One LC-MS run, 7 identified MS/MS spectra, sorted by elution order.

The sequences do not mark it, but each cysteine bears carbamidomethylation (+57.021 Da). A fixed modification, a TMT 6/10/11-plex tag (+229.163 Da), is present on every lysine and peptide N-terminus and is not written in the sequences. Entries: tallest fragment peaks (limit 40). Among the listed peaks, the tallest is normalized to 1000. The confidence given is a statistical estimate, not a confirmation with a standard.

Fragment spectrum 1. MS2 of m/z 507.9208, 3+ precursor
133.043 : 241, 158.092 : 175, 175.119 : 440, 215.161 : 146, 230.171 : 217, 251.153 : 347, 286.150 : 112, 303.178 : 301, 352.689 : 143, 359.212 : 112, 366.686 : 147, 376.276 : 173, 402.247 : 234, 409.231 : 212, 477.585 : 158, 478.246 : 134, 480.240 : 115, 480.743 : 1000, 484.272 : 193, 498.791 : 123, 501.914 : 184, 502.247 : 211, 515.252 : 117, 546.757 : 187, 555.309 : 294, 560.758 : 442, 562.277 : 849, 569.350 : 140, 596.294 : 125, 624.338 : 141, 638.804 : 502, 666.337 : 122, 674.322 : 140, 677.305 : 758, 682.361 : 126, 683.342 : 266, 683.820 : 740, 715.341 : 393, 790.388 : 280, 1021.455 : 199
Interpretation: RDACLDCVGAR
Confidence in the match: 99%
Calculated mass: 1520.7391 Da | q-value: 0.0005 | Protein match: Chitin-binding type-4 domain-containing protein (CHLRE_06g273100v5, A0A2K3DNH4) | Species: Chlamydomonas reinhardtii
Assignments:
175.119 → y(1)
303.178 → y(3)
402.247 → y(4)
562.277 → y(5)
677.305 → y(6)
790.388 → y(7)
1021.455 → y(9)
251.153 → b(2)²⁺
366.686 → b(4)²⁺
480.743 → b(6)²⁺
560.758 → b(7)²⁺
638.804 → b(9)²⁺
674.322 → b(10)²⁺
158.092 → y(1)-NH3
286.150 → y(3)-NH3
484.272 → b(2)-NH3
555.309 → b(3)-NH3
715.341 → b(4)-NH3
501.914 → prec-H2O³⁺
502.247 → prec-NH3³⁺
133.043 → C(cam) immonium
230.171 → whole tag

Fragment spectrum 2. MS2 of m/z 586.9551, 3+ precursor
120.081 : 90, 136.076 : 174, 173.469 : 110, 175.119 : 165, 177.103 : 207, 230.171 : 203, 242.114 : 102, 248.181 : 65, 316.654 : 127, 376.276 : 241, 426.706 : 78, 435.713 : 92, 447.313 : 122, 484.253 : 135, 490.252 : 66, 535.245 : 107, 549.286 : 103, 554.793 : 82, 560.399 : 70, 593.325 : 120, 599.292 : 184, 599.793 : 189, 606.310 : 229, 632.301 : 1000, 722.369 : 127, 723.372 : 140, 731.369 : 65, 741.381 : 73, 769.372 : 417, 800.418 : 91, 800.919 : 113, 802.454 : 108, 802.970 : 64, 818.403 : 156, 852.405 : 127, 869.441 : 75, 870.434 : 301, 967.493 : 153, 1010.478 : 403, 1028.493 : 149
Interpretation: FGDGYTASVPTSGDR
Confidence in the match: 99%
Calculated mass: 1757.8423 Da | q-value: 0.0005 | Protein match: Chitinase (CHLRE_01g002787v5, A0A2K3E4S5) | Species: Chlamydomonas reinhardtii
Assignments:
175.119 → y(1)
535.245 → y(5)
632.301 → y(6)
316.654 → y(6)²⁺
731.369 → y(7)
818.403 → y(8)
549.286 → b(3)
606.310 → b(4)
769.372 → b(5)
1028.493 → b(8)
852.405 → b(6)-H2O
1010.478 → b(8)-H2O
741.381 → a(5)
120.081 → F immonium
136.076 → Y immonium
230.171 → whole tag

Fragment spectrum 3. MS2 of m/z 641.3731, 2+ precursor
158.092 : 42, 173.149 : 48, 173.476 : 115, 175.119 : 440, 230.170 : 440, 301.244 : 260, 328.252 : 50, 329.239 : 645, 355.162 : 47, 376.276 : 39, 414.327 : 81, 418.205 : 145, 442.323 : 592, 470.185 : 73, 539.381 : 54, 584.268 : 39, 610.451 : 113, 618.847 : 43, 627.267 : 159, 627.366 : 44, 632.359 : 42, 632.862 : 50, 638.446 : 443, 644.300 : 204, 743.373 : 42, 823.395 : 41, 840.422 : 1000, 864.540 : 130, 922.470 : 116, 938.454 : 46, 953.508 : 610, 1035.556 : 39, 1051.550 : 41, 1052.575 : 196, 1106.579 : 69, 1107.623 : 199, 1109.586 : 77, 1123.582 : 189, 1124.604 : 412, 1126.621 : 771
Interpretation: VLPVPEQDR
Confidence in the match: 99%
Calculated mass: 1280.7291 Da | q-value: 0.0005 | Protein match: CREG-like beta-barrel domain-containing protein (CHLRE_10g440700v5, A0A2K3DAH2) | Species: Chlamydomonas reinhardtii
Assignments:
175.119 → y(1)
418.205 → y(3)
644.300 → y(5)
743.373 → y(6)
840.422 → y(7)
953.508 → y(8)
329.239 → b(1)
442.323 → b(2)
539.381 → b(3)
638.446 → b(4)
864.540 → b(6)
1107.623 → b(8)
158.092 → y(1)-NH3
823.395 → y(7)-NH3
301.244 → a(1)
414.327 → a(2)
610.451 → a(4)
632.862 → prec-NH3²⁺
355.162 → internal PEQ
470.185 → internal PEQD
230.170 → whole tag

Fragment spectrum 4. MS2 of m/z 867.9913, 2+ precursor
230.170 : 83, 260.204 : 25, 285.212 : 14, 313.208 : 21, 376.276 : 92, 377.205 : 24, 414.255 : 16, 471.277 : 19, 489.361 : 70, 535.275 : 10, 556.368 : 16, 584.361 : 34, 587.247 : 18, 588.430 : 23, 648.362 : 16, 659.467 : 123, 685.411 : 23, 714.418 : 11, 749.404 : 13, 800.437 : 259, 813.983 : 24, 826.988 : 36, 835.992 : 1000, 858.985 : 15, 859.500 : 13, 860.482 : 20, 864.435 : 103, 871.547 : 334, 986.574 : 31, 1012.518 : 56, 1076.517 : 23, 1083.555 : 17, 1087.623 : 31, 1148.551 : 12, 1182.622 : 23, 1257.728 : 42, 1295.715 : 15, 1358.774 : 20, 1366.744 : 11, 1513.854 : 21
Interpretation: M[+15.9949]TGLTDPDAVLK
Confidence in the match: 99%
Calculated mass: 1733.9639 Da | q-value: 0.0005 | Protein match: Pherophorin domain-containing protein (CHLRE_11g468800v5, A0A2K3D874) | Species: Chlamydomonas reinhardtii
Assignments:
376.276 → y(1)
489.361 → y(2)
588.430 → y(3)
659.467 → y(4)
871.547 → y(6)
986.574 → y(7)
1087.623 → y(8)
1257.728 → y(10)
1358.774 → y(11)
377.205 → b(1)
535.275 → b(3)
648.362 → b(4)
749.404 → b(5)
864.435 → b(6)
1076.517 → b(8)
414.255 → b(2)-CH4SO
471.277 → b(3)-CH4SO
584.361 → b(4)-CH4SO
685.411 → b(5)-CH4SO
800.437 → b(6)-CH4SO
1012.518 → b(8)-CH4SO
1083.555 → b(9)-CH4SO
1182.622 → b(10)-CH4SO
1295.715 → b(11)-CH4SO
835.992 → prec-CH4SO²⁺
858.985 → prec-H2O²⁺
230.170 → whole tag

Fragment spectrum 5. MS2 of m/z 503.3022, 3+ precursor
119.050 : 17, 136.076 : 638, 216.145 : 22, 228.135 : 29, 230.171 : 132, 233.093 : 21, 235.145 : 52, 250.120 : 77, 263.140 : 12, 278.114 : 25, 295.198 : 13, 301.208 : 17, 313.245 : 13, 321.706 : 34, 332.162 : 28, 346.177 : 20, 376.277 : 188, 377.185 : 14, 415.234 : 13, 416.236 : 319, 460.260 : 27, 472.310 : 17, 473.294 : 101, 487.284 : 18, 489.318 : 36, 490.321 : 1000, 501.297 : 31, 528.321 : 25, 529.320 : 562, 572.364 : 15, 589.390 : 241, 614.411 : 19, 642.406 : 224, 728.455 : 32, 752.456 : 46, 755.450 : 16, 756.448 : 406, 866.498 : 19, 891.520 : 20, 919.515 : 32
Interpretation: ADIINYVNK
Confidence in the match: 99%
Calculated mass: 1506.8812 Da | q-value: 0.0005 | Protein match: Uncharacterized protein (CHLRE_07g321400v5, A0A2K3DJ22) | Species: Chlamydomonas reinhardtii
Assignments:
376.277 → y(1)
490.321 → y(2)
589.390 → y(3)
295.198 → y(3)²⁺
752.456 → y(4)
866.498 → y(5)
301.208 → b(1)
416.236 → b(2)
529.320 → b(3)
642.406 → b(4)
756.448 → b(5)
919.515 → b(6)
472.310 → y(2)-H2O
473.294 → y(2)-NH3
572.364 → y(3)-NH3
614.411 → a(4)
728.455 → a(5)
891.520 → a(6)
228.135 → internal IN
235.145 → internal YV-CO
250.120 → internal NY-CO
263.140 → internal YV
278.114 → internal NY
377.185 → internal NYV
136.076 → Y immonium
230.171 → whole tag

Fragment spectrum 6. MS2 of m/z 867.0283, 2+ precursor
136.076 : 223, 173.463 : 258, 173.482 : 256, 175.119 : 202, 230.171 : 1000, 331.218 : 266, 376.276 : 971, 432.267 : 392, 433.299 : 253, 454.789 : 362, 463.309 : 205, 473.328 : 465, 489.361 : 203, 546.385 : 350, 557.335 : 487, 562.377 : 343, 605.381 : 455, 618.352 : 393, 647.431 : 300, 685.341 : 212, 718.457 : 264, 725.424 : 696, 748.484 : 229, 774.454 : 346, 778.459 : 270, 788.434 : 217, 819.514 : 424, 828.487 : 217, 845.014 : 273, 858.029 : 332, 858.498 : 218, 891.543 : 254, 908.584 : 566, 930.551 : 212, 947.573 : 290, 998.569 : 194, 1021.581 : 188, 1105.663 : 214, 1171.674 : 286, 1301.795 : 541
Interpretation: TTPVTLLTDVSK
Confidence in the match: 99%
Calculated mass: 1732.0388 Da | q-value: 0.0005 | Protein match: Uncharacterized protein (CHLRE_06g306250v5, A0A2K3DRC9) | Species: Chlamydomonas reinhardtii
Assignments:
376.276 → y(1)
463.309 → y(2)
562.377 → y(3)
778.459 → y(5)
891.543 → y(6)
1105.663 → y(8)
1301.795 → y(10)
331.218 → b(1)
432.267 → b(2)
1171.674 → b(9)
858.029 → prec-H2O²⁺
230.171 → whole tag

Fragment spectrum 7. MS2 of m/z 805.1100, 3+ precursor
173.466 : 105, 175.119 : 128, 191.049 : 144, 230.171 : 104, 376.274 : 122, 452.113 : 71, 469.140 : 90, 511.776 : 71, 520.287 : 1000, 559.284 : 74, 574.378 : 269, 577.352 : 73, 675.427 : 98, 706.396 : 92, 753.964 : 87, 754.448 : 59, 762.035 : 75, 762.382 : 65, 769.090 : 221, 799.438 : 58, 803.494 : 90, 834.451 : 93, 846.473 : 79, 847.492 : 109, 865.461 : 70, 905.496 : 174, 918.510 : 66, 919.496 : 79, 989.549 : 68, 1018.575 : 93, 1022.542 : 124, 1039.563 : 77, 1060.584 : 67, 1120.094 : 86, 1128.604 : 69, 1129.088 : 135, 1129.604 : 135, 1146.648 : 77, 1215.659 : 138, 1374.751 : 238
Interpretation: SFLEQALQLDPINRPSAER
Confidence in the match: 99%
Calculated mass: 2412.2964 Da | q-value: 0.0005 | Protein match: Protein kinase domain-containing protein (CHLRE_03g205950v5, A0A2K3DZ05) | Species: Chlamydomonas reinhardtii
Assignments:
175.119 → y(1)
559.284 → y(5)
1039.563 → y(9)
520.287 → y(9)²⁺
577.352 → b(3)
706.396 → b(4)
834.451 → b(5)
905.496 → b(6)
1018.575 → b(7)
1146.648 → b(8)
1374.751 → b(10)
1120.094 → b(18)²⁺
1022.542 → y(9)-NH3
511.776 → y(9)-NH3²⁺
1129.604 → b(8)-NH3
919.496 → b(14)-NH3²⁺
799.438 → prec-NH3³⁺
230.171 → whole tag

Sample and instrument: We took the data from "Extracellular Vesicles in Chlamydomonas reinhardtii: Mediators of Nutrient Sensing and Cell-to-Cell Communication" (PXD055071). The sample under study is from Chlamydomonas reinhardtii. The sample: material: extracellular vesicles from culture medium. The enzyme used for digestion was trypsin. Instrument: Orbitrap Fusion; fragmentation: HCD.